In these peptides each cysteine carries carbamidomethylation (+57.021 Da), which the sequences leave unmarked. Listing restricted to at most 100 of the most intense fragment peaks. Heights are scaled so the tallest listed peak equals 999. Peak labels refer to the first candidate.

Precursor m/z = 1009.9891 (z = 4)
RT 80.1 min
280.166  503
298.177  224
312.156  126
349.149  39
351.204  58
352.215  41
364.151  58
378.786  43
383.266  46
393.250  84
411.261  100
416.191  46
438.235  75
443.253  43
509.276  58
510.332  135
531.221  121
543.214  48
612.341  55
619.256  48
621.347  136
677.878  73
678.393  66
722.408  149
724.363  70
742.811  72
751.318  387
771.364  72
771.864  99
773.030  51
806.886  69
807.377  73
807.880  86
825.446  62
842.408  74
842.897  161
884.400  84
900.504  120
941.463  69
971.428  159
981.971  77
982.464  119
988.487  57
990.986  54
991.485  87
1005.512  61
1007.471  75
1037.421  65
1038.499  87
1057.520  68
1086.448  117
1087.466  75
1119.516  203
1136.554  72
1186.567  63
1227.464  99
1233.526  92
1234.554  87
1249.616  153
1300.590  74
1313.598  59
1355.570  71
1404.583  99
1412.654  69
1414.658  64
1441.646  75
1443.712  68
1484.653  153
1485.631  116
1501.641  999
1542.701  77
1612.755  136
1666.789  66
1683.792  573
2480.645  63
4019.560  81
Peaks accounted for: {"y3 +YQK": 438.235, "y4 +A": 509.276, "y5++ +N": 312.156, "y6 +T": 724.363, "y7 +C": 884.400, "y8 +S": 971.428, "y9 +D": 1086.448, "y10 +F": 1233.526, "y12 +GN": 1404.583, "y13 +P": 1501.641, "y13++": 751.318, "y14++ +L": 807.880, "b9": 988.487, "b11 +FN": 1249.616, "b12 +Y": 1412.654, "b13++ +E": 771.364, "b14 +A": 1612.755, "b14++": 806.886, "b15 +A": 1683.792, "b15++": 842.408, "b18++ +PVT": 990.986, "y13-NH3++": 742.811, "y29-NH3++": 1666.789, "b18-H2O++": 981.971, "b18-NH3++": 982.464, "b19-H2O++": 1038.499, "int(PVT-H2O)": 280.166, "int(PVT)": 298.177, "int(YEA)": 364.151, "int(PVTI)": 411.261, "int(PGNF)": 416.191, "int(TIVE)": 443.253, "int(PVTIV)": 510.332, "int(PGNFD)": 531.221, "b13++ isotope": 771.864, "b18++ isotope": 991.485}
Sequence: LEGAFIGHYFNYEAAPVTIVETLPGNFDSCTNAYQK (0.99)
Modified residues: only the fixed ones; Formula: C184H266N44O57S; Theoretical neutral mass: 4035.8989 Da; Precursor error: +7.0 ppm; Matched intensity: 63%; Cleavages seen: 18 of 35; Order not shown by the fragments: L1-Y9, F10-N11, P16-T18, I19-T22, G25-N26, Y34-K36

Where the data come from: The sample was digested using trypsin. Precursor fragmentation: HCD.